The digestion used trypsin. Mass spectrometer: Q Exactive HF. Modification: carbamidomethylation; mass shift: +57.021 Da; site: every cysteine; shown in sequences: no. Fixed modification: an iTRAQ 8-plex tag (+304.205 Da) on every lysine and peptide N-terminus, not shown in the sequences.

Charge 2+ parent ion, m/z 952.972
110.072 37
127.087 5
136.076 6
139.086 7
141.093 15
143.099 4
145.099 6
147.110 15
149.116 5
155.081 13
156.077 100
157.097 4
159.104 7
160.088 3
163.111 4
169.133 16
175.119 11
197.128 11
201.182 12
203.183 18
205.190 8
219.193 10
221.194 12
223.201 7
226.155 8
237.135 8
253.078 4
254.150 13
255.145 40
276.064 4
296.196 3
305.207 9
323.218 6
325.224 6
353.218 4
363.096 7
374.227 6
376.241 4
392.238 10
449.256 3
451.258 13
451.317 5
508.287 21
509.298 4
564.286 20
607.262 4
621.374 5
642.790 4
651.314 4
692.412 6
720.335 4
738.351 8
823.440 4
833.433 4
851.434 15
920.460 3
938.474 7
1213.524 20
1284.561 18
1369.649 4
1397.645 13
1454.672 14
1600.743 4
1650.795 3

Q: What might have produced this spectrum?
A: SGDSSLSCDALGPVVH [high]

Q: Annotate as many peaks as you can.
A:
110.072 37 immonium H
127.087 5 int GP-CO
136.076 6 unassigned
139.086 7 unassigned
141.093 15 unassigned
143.099 4 unassigned
145.099 6 unassigned
147.110 15 unassigned
149.116 5 unassigned
155.081 13 int GP
156.077 100 y1
157.097 4 unassigned
159.104 7 unassigned
160.088 3 unassigned
163.111 4 unassigned
169.133 16 int PV-CO
175.119 11 unassigned
197.128 11 int PV
201.182 12 unassigned
203.183 18 unassigned
205.190 8 unassigned
219.193 10 unassigned
221.194 12 unassigned
223.201 7 unassigned
226.155 8 unassigned
237.135 8 y2-H2O
253.078 4 unassigned
254.150 13 int GPV
255.145 40 y2
276.064 4 int CD
296.196 3 int PVV
305.207 9 unassigned
323.218 6 unassigned
325.224 6 unassigned
353.218 4 int GPVV
363.096 7 int SCD
374.227 6 unassigned
376.241 4 unassigned
392.238 10 b1
449.256 3 b2
451.258 13 y4
451.317 5 unassigned
508.287 21 y5
509.298 4 unassigned
564.286 20 b3
607.262 4 unassigned
621.374 5 y6
642.790 4 unassigned
651.314 4 b4
692.412 6 y7
720.335 4 b5-H2O
738.351 8 b5
823.440 4 a6
833.433 4 b6-H2O
851.434 15 b6
920.460 3 b7-H2O
938.474 7 b7
1213.524 20 b9
1284.561 18 b10
1369.649 4 a11
1397.645 13 b11
1454.672 14 b12
1600.743 4 unassigned
1650.795 3 b14

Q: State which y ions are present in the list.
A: y1, y2, y4, y5, y6 and y7.

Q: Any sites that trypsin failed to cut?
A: Zero.

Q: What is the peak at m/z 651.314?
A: The ion b4 accounts for m/z 651.314: the first 4 residues (SGDS), charge 1+.